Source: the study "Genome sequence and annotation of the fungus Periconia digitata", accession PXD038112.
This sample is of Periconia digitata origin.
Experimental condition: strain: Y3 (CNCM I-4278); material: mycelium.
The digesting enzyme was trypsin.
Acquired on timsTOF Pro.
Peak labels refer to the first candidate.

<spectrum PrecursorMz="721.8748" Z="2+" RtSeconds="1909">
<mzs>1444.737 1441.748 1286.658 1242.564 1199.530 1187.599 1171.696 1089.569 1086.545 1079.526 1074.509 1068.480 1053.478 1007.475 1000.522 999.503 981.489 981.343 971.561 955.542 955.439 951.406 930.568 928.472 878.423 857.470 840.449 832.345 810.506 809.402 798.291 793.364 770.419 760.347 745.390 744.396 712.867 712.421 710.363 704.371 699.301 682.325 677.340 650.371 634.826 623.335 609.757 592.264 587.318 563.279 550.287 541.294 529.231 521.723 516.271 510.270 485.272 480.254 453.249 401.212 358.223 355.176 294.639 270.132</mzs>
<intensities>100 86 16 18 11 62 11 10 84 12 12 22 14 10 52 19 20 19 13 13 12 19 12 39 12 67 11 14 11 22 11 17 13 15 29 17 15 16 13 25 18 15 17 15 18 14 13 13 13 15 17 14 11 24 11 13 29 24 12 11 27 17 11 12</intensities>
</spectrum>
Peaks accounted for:
623.34	y(5)+
770.42	y(6)+
928.47	y(8)+
999.50	y(9)+
1086.55	y(10)+
1187.60	y(11)+
1286.66	y(12)+
981.49	y(9)-H2O+
634.83	y(12)-H2O++
712.87	parent-H2O++
Best hit: GVVTSAASFAELYK
How sure: 99%
Molecular formula: C66H103N15O21 | Calculated monoisotopic mass: 1441.7453 Da | Intensity explained: 22% | Backbone bonds with an ion: 7 of 13 | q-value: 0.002 | Protein's organism: Periconia digitata | Residues whose order the peaks leave open: G1-V2, A7-S8, A10-K14